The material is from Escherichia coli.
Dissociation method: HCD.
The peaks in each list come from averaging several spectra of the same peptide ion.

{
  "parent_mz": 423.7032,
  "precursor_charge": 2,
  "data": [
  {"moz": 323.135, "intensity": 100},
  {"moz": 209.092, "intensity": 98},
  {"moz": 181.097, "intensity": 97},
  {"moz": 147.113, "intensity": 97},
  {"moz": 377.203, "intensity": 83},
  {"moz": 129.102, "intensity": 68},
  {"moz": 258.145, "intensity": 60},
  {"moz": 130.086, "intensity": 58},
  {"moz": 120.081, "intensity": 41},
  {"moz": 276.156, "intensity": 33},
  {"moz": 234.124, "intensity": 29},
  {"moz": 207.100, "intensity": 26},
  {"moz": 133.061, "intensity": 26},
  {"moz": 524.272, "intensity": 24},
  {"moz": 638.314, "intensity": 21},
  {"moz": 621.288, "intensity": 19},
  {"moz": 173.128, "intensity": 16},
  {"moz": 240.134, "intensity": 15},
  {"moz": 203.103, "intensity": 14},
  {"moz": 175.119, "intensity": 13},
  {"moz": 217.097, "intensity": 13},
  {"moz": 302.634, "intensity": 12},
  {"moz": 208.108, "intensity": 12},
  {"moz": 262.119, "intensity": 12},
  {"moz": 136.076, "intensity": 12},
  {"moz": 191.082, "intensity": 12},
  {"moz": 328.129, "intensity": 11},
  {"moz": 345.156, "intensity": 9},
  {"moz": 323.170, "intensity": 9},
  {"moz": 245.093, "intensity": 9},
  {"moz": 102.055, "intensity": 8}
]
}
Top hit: Q(pyro)PNFTEK
Chance of being right: 99%
PTMs: cyclisation to pyroglutamate on Q1; Theoretical neutral mass: 845.3919 Da; Backbone bonds with an ion: 5 of 6; Source protein: Pyruvate dehydrogenase E1 component (aceE, P0AFG8); Protein positions: 467-473; Organism: Escherichia coli; Order not fixed by the main ion series: Q1-P2
Fragment matches: 147.11 [y1]; 276.16 [y2]; 377.20 [y3]; 524.27 [y4]; 638.31 [y5]; 209.09 [b2]; 323.14 [b3]; 129.10 [y1-18]; 130.09 [y1-17]; 258.15 [y2-18]; 621.29 [y5-17]; 191.08 [b2-18]; 181.10 [a2]; 234.12 [int NF-28]; 262.12 [int NF]; 102.06 [imm(E)]; 120.08 [imm(F)]